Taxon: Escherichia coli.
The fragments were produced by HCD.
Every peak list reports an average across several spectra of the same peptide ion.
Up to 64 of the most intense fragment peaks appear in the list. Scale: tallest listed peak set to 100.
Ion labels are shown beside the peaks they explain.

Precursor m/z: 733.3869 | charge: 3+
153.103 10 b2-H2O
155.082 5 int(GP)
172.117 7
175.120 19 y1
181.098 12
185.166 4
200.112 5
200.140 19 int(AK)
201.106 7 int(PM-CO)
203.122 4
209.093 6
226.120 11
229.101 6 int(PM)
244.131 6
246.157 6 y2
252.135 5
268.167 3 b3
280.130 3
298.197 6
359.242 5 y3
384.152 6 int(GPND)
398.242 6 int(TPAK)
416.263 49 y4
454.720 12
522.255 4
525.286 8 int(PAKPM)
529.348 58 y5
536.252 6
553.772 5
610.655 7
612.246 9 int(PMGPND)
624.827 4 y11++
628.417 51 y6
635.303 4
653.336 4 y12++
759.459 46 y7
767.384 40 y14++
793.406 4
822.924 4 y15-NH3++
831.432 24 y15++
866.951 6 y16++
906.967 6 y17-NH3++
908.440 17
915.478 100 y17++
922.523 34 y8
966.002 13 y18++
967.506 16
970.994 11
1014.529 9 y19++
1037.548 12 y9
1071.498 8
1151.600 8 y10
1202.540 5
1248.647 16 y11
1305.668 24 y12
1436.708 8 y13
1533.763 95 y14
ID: VAPTPAKPMGPNDYMVIGLAR (0.99)
Elemental formula: C98H160N26O27S2
Calculated mass: 2197.1388 Da
Intensity explained: 81%
Bond coverage: 19 of 20
Order not fixed by the main ion series: V1-A2